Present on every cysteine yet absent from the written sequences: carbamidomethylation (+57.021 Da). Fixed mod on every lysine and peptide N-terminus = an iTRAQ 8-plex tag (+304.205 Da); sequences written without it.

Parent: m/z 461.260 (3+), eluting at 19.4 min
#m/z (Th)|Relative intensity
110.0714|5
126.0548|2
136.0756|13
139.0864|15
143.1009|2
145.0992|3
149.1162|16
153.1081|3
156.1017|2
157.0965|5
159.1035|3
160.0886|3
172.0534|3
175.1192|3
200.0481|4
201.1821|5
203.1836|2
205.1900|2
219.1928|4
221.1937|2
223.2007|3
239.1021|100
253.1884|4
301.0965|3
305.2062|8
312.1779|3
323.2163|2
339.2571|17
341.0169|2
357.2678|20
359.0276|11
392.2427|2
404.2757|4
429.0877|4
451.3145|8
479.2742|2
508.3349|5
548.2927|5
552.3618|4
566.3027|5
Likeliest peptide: SSSYTTK
Confidence in the match: more likely than not, 75%
Precursor neutral mass: 1380.758 Da
Peak assignments:
m/z 136.0756: Y immonium
m/z 451.3145: y1
m/z 566.3027: b3
m/z 548.2927: b3-H2O
m/z 552.3618: y2
m/z 479.2742: b2
m/z 392.2427: b1

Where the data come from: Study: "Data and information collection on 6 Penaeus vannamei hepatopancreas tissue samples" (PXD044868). The sample was taken from Penaeus vannamei. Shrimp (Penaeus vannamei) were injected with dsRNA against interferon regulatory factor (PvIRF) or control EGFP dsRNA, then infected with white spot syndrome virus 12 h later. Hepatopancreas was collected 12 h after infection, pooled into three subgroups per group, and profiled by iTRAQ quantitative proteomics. Experimental condition: material: hepatopancreas; treatment: white spot syndrome virus infection; time: 12 h post infection. The protease used was trypsin. Instrument used: Q Exactive HF.